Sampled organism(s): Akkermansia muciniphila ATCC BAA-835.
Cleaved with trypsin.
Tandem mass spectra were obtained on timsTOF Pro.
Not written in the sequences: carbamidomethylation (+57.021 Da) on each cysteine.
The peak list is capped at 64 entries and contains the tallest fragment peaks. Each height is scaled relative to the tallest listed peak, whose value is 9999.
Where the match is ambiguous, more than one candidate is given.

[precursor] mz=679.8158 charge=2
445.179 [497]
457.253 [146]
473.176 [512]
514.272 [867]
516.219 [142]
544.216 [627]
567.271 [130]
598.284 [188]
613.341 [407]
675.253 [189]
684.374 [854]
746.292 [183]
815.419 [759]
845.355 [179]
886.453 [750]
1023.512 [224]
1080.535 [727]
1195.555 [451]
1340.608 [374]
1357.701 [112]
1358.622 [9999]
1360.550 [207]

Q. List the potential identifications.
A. YDGHAMAVGPNAR [very high, 99%]

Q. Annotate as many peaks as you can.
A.
  457.25 y4
  514.27 y5
  613.34 y6
  684.37 y7
  815.42 y8
  886.45 y9
  1023.51 y10
  1080.54 y11
  1195.56 y12
  598.28 y12(2+)
  473.18 b4
  544.22 b5
  675.25 b6
  746.29 b7
  845.36 b8
  445.18 a4
  516.22 a5
  1358.62 p

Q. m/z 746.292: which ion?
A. The ion at m/z 746.292 is b7, corresponding to the first 7 residues (YDGHAMA), charge 1+.

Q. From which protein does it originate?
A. Nickel-dependent hydrogenase large subunit (Amuc_2129, B2UPR0), residues 386 to 398.

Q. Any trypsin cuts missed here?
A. The peptide contains none.

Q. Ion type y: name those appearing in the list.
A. y4, y5, y6, y7, y8, y9, y10, y11 and y12.